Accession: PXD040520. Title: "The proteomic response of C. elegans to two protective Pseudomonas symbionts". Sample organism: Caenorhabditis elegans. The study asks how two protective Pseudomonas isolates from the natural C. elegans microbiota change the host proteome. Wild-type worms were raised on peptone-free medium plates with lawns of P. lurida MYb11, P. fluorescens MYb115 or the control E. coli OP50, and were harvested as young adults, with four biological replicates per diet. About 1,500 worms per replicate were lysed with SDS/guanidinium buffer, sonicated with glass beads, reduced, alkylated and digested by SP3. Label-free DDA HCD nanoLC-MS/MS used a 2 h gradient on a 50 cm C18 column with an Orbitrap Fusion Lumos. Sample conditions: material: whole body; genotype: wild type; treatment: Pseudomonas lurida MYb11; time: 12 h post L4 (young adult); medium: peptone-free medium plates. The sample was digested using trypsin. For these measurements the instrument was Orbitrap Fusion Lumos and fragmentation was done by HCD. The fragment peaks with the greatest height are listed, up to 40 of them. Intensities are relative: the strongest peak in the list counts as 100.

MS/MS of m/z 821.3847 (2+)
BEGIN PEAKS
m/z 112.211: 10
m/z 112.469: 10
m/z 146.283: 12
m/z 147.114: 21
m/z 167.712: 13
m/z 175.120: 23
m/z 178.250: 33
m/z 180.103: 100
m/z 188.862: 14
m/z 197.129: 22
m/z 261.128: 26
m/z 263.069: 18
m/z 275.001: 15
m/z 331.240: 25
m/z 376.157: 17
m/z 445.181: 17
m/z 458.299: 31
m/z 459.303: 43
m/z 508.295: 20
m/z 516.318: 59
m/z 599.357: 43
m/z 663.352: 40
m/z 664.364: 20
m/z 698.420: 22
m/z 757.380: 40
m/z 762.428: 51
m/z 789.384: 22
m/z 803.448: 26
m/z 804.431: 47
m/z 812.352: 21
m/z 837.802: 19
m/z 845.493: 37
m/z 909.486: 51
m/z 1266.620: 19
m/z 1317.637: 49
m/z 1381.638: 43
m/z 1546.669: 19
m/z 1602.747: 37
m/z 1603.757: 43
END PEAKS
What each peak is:
* 147.11 = y1
* 331.24 = y3
* 459.30 = y4
* 516.32 = y5
* 663.35 = y6
* 762.43 = y7
* 909.49 = y8
* 1266.62 = y11
* 1381.64 = y12
* 261.13 = b2
* 376.16 = b3
* 599.36 = y6-64
* 698.42 = y7-64
* 845.49 = y8-64
* 197.13 = b2-64
ID: LM[Oxidation]DNDQFVM[Oxidation]GQALK
Probability correct: 0.99
Other contenders: nothing close
Modifications: oxidation on M2 and oxidation on M9
Elemental formula: C69H112N18O24S2
Theoretical neutral mass: 1640.7538 Da
Precursor mass error: +0.6 ppm
Share of listed intensity explained: 44%
Bond coverage: 9 of 13
Taxon: Caenorhabditis elegans
Order not shown by the fragments: L1-M2, N4-Q6, A12-L13